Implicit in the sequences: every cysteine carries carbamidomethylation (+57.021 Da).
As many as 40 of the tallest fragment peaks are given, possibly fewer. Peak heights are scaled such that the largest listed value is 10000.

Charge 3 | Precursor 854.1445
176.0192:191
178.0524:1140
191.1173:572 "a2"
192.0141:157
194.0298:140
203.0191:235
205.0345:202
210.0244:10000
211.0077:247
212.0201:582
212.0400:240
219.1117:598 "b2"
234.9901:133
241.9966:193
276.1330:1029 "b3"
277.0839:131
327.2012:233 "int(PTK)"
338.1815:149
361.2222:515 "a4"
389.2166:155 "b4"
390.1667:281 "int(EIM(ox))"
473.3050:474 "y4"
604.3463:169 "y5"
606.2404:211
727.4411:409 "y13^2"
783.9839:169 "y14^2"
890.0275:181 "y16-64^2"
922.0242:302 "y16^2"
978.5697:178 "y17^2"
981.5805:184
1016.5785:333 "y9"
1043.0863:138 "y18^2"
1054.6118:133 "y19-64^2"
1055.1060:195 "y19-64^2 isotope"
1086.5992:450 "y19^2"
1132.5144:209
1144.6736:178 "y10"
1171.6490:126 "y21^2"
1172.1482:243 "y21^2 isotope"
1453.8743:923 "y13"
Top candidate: FAGLSEIM(ox)EIPVLKGEIIMPTKK
Assignment confidence: 0.99
Modified residues: oxidation on M8 | Calculated mass: 2559.4056 Da | Mass error: +2.4 ppm | Source protein: Large ribosomal subunit protein bL31c (RPL31, Q9FWS4) | Residues: 113-135 | Residues whose order the peaks leave open: F1-A2, M8-E9, P11-L13, G15-I18, P20-K23

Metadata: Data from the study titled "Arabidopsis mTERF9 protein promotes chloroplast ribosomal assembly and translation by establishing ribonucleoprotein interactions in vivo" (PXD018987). This one is from Arabidopsis thaliana. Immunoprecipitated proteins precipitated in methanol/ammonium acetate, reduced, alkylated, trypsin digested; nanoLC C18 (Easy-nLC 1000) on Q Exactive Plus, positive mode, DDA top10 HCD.